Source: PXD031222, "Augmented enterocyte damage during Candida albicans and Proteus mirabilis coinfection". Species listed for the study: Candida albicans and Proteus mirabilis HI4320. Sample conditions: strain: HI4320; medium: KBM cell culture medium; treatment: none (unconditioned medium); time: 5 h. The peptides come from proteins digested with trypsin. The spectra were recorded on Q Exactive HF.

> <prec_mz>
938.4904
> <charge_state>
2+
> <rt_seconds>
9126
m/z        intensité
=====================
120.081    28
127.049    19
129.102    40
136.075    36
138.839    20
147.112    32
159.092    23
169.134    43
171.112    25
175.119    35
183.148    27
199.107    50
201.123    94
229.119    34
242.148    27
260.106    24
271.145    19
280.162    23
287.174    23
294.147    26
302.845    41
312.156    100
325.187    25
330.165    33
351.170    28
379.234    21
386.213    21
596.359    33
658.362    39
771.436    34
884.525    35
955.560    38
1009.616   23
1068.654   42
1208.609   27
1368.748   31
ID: MQTFNADIAIIGAGGAGLR
Posterior probability: 0.90
Competing matches: nothing close
Chemical formula: C81H134N24O25S
Monoisotopic mass: 1874.9673 Da
Error: -0.5 ppm
Matched intensity: 27%
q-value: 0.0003
Measured neutral mass: 1874.966 Da
Order taken from the database: M1-Q2, T3-F4, N5-D7, G12-L18
Fragment assignments: 175.119: y(1), 658.362: y(8), 771.436: y(9), 884.525: y(10), 955.560: y(11), 1068.654: y(12), 1368.748: y(15), 260.106: b(2), 242.148: IGA internal, 120.081: immonium F